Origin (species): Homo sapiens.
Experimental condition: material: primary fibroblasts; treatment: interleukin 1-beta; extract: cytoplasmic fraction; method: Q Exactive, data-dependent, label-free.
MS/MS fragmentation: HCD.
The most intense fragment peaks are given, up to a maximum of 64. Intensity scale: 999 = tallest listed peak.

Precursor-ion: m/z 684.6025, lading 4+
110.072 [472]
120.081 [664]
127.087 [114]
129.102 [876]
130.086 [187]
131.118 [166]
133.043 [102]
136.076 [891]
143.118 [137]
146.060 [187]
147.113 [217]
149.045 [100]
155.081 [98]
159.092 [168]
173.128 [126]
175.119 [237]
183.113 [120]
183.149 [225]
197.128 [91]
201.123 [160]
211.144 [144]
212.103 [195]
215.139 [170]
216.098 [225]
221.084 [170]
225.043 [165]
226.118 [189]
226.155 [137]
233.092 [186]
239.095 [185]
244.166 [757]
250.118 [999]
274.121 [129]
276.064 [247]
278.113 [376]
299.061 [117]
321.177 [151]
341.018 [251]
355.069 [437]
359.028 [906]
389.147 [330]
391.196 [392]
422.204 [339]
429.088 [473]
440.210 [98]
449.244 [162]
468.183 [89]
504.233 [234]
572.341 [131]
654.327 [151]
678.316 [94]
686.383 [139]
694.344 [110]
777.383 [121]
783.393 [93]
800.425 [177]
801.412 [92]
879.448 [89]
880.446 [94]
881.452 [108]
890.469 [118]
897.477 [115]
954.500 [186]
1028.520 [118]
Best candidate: NYLC[+57.0215]DLIESNHPIVLGPNNTNLPK
Certainty: fairly high
Lower-ranked matches: nothing close
Elemental formula: C120H191N33O38S
Monoisotopic mass: 2734.3749 Da
Explained intensity: 45%
Protein: Importin-5 (IPO5, O00410)
Protein's organism: Homo sapiens
Neutral mass: 2734.381 Da
Residues the ladder does not order: N1-Y2, C4-L15, T20-L22
Fragment assignments:
ion	m/z
y1	147.113
y2	244.166
y5	572.341
y6	686.383
y7	800.425
y8	897.477
y8++	449.244
y9	954.500
b2	278.113
b3	391.196
y1-H2O	129.102
y1-NH3	130.086
y2-H2O	226.155
y7-NH3	783.393
y8-NH3	880.446
a2	250.118
int(LC[+57.0215]D)	389.147
int(ESNH)	468.183
imm. H	110.072
imm. C(cam)	133.043
imm. Y	136.076